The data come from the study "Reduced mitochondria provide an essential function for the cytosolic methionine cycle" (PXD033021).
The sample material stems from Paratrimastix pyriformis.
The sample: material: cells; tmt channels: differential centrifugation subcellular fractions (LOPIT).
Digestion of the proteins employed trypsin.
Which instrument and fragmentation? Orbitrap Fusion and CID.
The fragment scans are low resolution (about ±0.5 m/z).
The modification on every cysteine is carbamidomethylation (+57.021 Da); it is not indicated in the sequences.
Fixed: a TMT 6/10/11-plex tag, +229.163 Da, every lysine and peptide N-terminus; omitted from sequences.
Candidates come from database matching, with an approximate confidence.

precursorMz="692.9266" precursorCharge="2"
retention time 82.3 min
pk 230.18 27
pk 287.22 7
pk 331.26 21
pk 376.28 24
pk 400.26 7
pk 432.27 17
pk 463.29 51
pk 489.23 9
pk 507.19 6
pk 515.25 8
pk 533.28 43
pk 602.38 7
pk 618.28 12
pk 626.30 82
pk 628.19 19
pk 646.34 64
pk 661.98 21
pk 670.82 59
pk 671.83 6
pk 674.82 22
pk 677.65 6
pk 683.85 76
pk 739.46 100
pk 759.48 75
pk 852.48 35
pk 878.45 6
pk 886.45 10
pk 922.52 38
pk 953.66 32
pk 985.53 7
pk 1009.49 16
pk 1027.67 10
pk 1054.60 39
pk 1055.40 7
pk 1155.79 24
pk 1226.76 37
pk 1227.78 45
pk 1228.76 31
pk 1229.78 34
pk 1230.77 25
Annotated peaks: 376.28 -> y1, 463.29 -> y2, 626.30 -> y3, 739.46 -> y4, 852.48 -> y5, 953.66 -> y6, 1054.60 -> y7, 331.26 -> b1, 432.27 -> b2, 533.28 -> b3, 646.34 -> b4, 759.48 -> b5, 922.52 -> b6, 1009.49 -> b7, 515.25 -> b3-18, 683.85 -> precursor-18(2+)
Top hit: TTTILYSK, probability 0.99
Calculated mass: 1383.8379 Da; Precursor mass error: +0.5 ppm; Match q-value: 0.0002; Protein's organism: Paratrimastix pyriformis; Observed mass: 1383.839 Da; Residues whose order the peaks leave open: none